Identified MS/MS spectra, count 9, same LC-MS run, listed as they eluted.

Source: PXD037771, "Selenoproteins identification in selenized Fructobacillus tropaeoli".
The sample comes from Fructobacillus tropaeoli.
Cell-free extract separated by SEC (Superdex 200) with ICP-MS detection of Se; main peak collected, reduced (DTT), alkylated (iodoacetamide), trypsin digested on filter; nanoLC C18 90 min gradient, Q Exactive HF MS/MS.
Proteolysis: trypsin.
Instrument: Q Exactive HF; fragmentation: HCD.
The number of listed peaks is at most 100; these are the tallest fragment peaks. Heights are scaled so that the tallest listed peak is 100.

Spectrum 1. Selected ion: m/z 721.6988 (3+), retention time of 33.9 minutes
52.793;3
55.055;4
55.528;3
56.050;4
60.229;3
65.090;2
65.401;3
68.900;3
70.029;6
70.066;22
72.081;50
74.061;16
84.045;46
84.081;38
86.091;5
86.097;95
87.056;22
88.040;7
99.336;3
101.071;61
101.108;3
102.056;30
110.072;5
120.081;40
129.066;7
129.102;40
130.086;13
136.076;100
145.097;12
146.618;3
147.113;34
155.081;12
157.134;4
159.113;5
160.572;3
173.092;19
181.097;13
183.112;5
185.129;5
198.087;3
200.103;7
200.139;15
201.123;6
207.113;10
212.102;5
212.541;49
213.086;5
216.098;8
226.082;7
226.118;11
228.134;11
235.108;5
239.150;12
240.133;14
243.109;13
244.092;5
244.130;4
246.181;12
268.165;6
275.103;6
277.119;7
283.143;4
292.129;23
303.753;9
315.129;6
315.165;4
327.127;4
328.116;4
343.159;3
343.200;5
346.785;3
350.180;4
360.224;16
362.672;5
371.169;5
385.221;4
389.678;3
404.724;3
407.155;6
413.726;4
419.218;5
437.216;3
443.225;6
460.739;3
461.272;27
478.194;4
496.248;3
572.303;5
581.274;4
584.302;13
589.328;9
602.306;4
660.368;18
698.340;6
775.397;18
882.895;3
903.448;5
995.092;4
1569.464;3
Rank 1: QKQNQNLATAYQDAQTNVK [very strong]
PTMs: none | Order not fixed by the main ion series: Q1-Q3, N4-Y11
Fragment ions: 136.076 (Y immonium), 86.097 (L/I immonium), 101.071 (a1), 72.081 (V immonium), 84.045 (Q-17 immonium), 120.081 (b2-18(2+)), 129.102 (y1-18), 84.081 (K-17 immonium), 147.113 (y1), 461.272 (y4), 292.129 (internal YQ), 87.056 (N immonium), 173.092 (internal AT), 775.397 (y7), 660.368 (y6), 74.061 (y1(2+)), 360.224 (y3), 200.139 (internal NL-28), 240.133 (b2-17), 243.109 (internal QN), 130.086 (y1-17), 145.097 (internal AT-28), 155.081 (internal AT-18), 246.181 (y2), 239.150 (b2-18), 228.134 (internal NL), 226.118 (internal ATA-18), 207.113 (internal AY-28), 589.328 (y5), 216.098 (internal TN), 200.103 (internal AQ), 88.040 (D immonium), 407.155 (internal YQD), 315.129 (internal QDA), 443.225 (y8-18(2+)), 185.129 (internal LA), 362.672 (b6-17(2+)), 903.448 (y8), 235.108 (internal AY), 244.092 (internal QD), 572.303 (y5-17), 343.200 (y3-17), 371.169 (internal QNQ), 419.218 (b7-17(2+)), 244.130 (internal ATA), 385.221 (b3), 315.165 (internal TNV), 478.194 (internal AYQD), 157.134 (internal LA-28), 198.087 (internal TN-18), 101.108 (K immonium)

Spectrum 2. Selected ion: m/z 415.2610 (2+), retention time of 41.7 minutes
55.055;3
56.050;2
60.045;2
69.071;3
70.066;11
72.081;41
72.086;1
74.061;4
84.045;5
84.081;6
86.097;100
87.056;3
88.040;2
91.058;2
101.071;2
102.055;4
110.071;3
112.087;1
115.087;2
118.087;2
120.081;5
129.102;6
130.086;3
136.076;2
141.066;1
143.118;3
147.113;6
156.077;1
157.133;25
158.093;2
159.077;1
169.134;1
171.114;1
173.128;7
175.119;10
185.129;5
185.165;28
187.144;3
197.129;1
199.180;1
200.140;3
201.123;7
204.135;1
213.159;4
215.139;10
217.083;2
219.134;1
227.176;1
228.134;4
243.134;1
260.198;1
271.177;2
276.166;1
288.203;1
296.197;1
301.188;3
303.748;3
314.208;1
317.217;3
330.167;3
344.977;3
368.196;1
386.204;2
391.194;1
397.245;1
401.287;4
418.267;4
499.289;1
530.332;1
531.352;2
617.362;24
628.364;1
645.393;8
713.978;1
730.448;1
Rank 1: ALNLTGIK [very strong]
PTMs: none | Order not fixed by the main ion series: A1-L2
Fragment ions: 86.097 (L/I immonium), 157.133 (a2), 645.393 (y6), 201.123 (y4-17(2+)), 84.081 (K-17 immonium), 147.113 (y1), 129.102 (y1-18), 185.129 (b2), 418.267 (y4), 74.061 (T immonium), 87.056 (N immonium), 317.217 (y3), 130.086 (y1-17), 531.352 (y5), 271.177 (a3), 386.204 (internal NLTG), 260.198 (y2), 628.364 (y6-17)

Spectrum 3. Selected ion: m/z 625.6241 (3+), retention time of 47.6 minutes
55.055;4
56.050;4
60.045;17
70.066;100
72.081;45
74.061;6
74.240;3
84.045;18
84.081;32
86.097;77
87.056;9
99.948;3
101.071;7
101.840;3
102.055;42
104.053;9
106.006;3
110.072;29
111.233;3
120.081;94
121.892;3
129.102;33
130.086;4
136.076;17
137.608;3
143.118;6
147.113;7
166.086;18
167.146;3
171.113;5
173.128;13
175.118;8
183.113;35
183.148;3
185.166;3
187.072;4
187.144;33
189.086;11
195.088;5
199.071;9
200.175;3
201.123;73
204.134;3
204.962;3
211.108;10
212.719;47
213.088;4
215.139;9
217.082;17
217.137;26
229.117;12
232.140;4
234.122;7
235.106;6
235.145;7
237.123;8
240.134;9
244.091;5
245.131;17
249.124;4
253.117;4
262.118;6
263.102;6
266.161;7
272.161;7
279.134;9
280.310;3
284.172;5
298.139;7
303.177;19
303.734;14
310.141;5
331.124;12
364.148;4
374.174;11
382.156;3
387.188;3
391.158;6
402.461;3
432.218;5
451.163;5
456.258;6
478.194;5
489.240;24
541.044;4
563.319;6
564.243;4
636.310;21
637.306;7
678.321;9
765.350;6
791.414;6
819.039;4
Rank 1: EVSENFEKFEFGEAGR [very strong]
PTMs: none | Order not fixed by the main ion series: E1-V2, S3-F9
Fragment ions: 120.081 (F immonium), 201.123 (a2), 72.081 (V immonium), 102.055 (a1), 84.081 (K-17 immonium), 489.240 (y5), 636.310 (y6), 303.177 (y3), 84.045 (E-18 immonium), 60.045 (S immonium), 331.124 (internal SEN), 229.117 (b2), 374.174 (y7-18(2+)), 211.108 (b2-18), 87.056 (N immonium), 175.118 (y1), 298.139 (b3-18), 391.158 (internal ENF), 765.350 (y7), 478.194 (internal SENF), 432.218 (y4), 310.141 (y6-17(2+)), 232.140 (y2)

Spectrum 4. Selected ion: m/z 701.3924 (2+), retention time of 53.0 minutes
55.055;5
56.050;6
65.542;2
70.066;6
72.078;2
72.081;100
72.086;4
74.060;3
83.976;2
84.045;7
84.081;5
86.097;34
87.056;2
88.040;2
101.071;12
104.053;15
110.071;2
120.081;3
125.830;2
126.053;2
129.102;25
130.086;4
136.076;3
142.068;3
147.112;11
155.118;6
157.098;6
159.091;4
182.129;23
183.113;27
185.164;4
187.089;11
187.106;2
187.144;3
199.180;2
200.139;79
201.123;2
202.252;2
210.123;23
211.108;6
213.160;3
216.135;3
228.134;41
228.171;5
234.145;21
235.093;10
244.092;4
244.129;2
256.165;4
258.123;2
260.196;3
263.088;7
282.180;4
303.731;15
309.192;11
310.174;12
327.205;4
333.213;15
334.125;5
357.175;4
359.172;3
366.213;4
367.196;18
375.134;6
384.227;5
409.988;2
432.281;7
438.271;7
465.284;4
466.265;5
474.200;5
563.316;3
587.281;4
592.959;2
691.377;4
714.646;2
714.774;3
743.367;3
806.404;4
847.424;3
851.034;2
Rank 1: QVVGVLDQMVVSK [very strong]
PTMs: none | Order not fixed by the main ion series: Q1-V2, V5-L6
Fragment ions: 72.081 (V immonium), 200.139 (a2), 228.134 (b2), 86.097 (L/I immonium), 129.102 (y1-18), 210.123 (b2-18), 234.145 (y2), 367.196 (b4-17), 333.213 (y3), 104.053 (M immonium), 310.174 (b3-17), 101.071 (a1), 309.192 (b3-18), 147.112 (y1), 84.045 (Q-17 immonium), 432.281 (y4), 211.108 (b2-17), 157.098 (internal VG), 375.134 (internal DQM), 384.227 (b4), 466.265 (b5-17), 84.081 (K-17 immonium), 474.200 (internal DQMV), 806.404 (y7), 366.213 (b4-18), 357.175 (internal LDQ), 244.092 (internal DQ), 327.205 (b3), 130.086 (y1-17), 465.284 (b5-18), 185.164 (internal VL-28), 256.165 (internal VVG), 691.377 (y6), 213.160 (internal VL), 216.135 (y2-18), 563.316 (y5), 359.172 (internal QMV), 187.106 (internal VS), 88.040 (D immonium)

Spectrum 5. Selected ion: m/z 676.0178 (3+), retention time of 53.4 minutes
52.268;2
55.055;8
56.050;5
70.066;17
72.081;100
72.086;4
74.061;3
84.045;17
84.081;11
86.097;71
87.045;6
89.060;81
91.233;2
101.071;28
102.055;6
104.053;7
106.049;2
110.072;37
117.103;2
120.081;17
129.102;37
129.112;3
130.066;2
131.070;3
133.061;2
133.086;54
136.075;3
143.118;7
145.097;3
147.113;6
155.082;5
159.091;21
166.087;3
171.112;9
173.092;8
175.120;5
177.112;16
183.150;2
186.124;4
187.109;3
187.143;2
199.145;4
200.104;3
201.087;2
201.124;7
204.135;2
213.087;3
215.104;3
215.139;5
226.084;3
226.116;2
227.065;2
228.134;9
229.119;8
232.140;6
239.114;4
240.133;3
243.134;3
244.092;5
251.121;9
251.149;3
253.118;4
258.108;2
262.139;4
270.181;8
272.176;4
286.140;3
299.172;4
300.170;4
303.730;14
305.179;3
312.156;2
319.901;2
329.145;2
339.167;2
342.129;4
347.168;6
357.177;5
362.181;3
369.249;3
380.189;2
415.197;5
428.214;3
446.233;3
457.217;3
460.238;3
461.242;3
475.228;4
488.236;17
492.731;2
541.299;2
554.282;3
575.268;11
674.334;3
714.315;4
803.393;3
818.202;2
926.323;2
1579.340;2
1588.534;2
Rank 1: VAQELGIDVVQAEVSPEDK [very strong]
PTMs: none | Order not fixed by the main ion series: V1-A2, G6-E13, P16-E17
Fragment ions: 72.081 (V immonium), 86.097 (L/I immonium), 129.102 (y1-18), 101.071 (Q immonium), 84.045 (E-18 immonium), 488.236 (y4), 70.066 (P immonium), 575.268 (y5), 84.081 (K-17 immonium), 171.112 (b2), 143.118 (a2), 102.055 (E immonium), 147.113 (y1), 262.139 (y2), 299.172 (b3), 342.129 (internal PED), 286.140 (internal GID), 74.061 (y1(2+)), 428.214 (b4), 674.334 (y6), 541.299 (b5), 329.145 (internal AQE), 492.731 (y9-18(2+))

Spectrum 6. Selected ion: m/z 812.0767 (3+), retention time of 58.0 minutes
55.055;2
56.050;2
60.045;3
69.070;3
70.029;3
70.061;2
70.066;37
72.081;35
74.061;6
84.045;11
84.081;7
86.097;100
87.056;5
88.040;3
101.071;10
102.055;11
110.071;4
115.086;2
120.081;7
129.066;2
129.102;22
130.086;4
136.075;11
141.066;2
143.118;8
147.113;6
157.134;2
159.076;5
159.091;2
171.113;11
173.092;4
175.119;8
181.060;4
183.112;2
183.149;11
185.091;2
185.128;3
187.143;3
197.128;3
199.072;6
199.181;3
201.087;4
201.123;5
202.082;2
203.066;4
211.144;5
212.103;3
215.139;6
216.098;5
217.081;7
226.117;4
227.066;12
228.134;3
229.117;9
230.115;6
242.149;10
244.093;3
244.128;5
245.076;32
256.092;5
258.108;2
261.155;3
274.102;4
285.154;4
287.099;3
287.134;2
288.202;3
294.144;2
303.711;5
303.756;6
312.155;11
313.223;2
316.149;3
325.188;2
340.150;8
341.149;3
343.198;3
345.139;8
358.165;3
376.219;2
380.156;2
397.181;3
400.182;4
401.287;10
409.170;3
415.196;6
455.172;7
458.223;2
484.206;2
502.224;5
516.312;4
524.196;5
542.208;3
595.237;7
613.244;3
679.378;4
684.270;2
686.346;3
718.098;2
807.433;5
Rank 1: EDIDSAALGNDKSPLTGAYDILR [strong]
PTMs: none | Order not fixed by the main ion series: E1-D2, D4-T16, G17-A18
Fragment ions: 86.097 (L/I immonium), 70.066 (P immonium), 245.076 (b2), 227.066 (b2-18), 102.055 (a1), 171.113 (internal LG), 136.075 (Y immonium), 84.045 (E-18 immonium), 183.149 (internal PL-28), 401.287 (y3), 101.071 (internal GA-28), 242.149 (internal ALG), 229.117 (internal DI), 175.119 (y1), 143.118 (internal LG-28), 340.150 (b3-18), 345.139 (internal DSAA), 217.081 (a2), 84.081 (K-17 immonium), 455.172 (b4-18), 74.061 (T immonium), 230.115 (internal SAA), 215.139 (internal LT), 415.196 (internal GNDK), 201.123 (internal DI-28), 159.076 (internal SA), 244.128 (internal DK), 256.092 (internal DSA-18), 211.144 (internal PL), 807.433 (y7), 87.056 (N immonium), 679.378 (y5), 516.312 (y4), 400.182 (internal LGND), 274.102 (internal DSA), 203.066 (internal DS), 285.154 (internal LGN), 197.128 (internal LT-18), 358.165 (b3), 185.128 (internal AL), 60.045 (S immonium), 288.202 (y2), 343.198 (internal SAAL), 187.143 (internal LT-28), 542.208 (b5-18), 316.149 (internal IDS), 88.040 (D immonium), 212.103 (internal SAA-18), 287.099 (internal GND), 613.244 (b6-18), 157.134 (internal AL-28), 141.066 (internal SA-18), 129.066 (internal GA), 185.091 (internal SP)

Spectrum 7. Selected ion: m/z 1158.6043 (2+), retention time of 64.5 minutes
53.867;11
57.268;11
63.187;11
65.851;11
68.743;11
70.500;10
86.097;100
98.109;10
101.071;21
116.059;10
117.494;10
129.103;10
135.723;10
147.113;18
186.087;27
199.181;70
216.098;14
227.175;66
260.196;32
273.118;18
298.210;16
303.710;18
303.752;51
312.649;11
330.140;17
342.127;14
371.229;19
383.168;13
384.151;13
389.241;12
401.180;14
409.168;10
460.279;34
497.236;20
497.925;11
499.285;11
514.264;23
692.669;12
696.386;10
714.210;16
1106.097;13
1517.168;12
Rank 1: IIANSQIDDFVLSPDEVAEIK [strong]
PTMs: none | Order not fixed by the main ion series: N4-S5, Q6-V17
Fragment ions: 86.097 (L/I immonium), 199.181 (a2), 227.175 (b2), 460.279 (y4), 260.196 (y2), 186.087 (internal AN), 101.071 (Q immonium), 371.229 (y3-18), 147.113 (y1), 273.118 (internal ANS), 330.140 (internal NSQ), 298.210 (b3), 342.127 (internal PDE), 401.180 (internal ANSQ), 216.098 (internal SQ), 389.241 (y3), 499.285 (b5), 129.103 (y1-18)

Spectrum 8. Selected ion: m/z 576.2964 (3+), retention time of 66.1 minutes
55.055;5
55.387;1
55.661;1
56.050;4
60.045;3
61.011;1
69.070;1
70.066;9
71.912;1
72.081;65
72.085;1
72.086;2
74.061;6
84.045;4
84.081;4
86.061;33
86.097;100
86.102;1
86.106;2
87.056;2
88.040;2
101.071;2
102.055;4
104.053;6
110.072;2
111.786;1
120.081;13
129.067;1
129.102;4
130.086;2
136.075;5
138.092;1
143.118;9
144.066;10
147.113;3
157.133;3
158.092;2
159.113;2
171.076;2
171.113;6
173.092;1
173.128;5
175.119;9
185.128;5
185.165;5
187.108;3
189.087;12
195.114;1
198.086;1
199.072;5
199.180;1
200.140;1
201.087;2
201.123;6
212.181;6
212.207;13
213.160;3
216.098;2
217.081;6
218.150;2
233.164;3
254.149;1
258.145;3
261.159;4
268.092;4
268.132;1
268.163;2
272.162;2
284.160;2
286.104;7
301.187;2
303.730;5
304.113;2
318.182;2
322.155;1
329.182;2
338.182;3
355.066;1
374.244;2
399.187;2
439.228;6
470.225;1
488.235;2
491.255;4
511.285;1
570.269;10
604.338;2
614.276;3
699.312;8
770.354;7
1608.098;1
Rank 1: DTSLASGIVLAEMTYR [very strong]
PTMs: none | Order not fixed by the main ion series: D1-T2, L4-A5, S6-L10
Fragment ions: 86.097 (L/I immonium), 72.081 (V immonium), 189.087 (a2), 570.269 (y4), 143.118 (internal GI-28), 175.119 (y1), 699.312 (y5), 286.104 (b3-18), 770.354 (y6), 217.081 (b2), 439.228 (y3), 104.053 (M immonium), 171.113 (internal GI), 201.123 (internal SL), 74.061 (T immonium), 185.165 (internal IV-28), 199.072 (b2-18), 136.075 (Y immonium), 173.128 (internal SL-28), 185.128 (internal LA), 102.055 (E immonium), 84.045 (E-18 immonium), 258.145 (internal SGI), 157.133 (internal LA-28), 338.182 (y2), 614.276 (b7-18), 60.045 (S immonium), 213.160 (internal IV), 201.087 (internal AE), 399.187 (b4-18), 272.162 (internal SLA), 329.182 (internal LASG), 88.040 (a1), 304.113 (b3), 216.098 (internal ASG), 488.235 (b5), 158.092 (y1-17), 173.092 (internal AE-28), 470.225 (b5-18), 254.149 (internal SLA-18), 198.086 (internal ASG-18)

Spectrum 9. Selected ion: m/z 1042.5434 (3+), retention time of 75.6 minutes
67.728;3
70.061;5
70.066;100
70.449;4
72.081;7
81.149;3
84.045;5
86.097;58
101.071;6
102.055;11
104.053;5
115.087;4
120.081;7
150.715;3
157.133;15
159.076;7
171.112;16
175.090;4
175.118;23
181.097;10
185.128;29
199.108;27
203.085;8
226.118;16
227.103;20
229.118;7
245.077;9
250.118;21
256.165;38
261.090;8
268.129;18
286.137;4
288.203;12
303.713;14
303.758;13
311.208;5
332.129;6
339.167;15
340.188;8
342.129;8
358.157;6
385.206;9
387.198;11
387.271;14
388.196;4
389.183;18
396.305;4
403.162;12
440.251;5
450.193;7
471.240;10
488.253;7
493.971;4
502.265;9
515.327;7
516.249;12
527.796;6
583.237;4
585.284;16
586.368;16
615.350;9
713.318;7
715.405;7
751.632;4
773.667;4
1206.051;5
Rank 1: ALAMEPQYLLLDEPTSALDPELEAQVLR [strong]
PTMs: none | Order not fixed by the main ion series: A1-L2, M4-E5, P6-D19, P20-L22
Fragment ions: 70.066 (P immonium), 86.097 (L/I immonium), 256.165 (b3), 185.128 (b2), 199.108 (internal PT), 175.118 (y1), 227.103 (internal EP), 389.183 (internal PQY), 268.129 (internal PTS-18), 226.118 (internal PQ), 586.368 (y5), 585.284 (internal PTSALD), 171.112 (internal PT-28), 157.133 (a2), 387.271 (y3), 516.249 (b5), 288.203 (y2), 102.055 (E immonium), 181.097 (internal PT-18), 245.077 (internal DE), 502.265 (internal PQYL), 615.350 (internal PQYLL), 340.188 (internal PEL), 203.085 (internal AM), 342.129 (internal DEP), 261.090 (internal ME), 488.253 (a5), 229.118 (internal LD), 159.076 (internal SA), 72.081 (V immonium), 515.327 (y4), 715.405 (y6), 332.129 (internal AME), 527.796 (y9(2+)), 101.071 (Q immonium), 84.045 (E-18 immonium), 104.053 (M immonium), 286.137 (internal PTS), 175.090 (internal AM-28)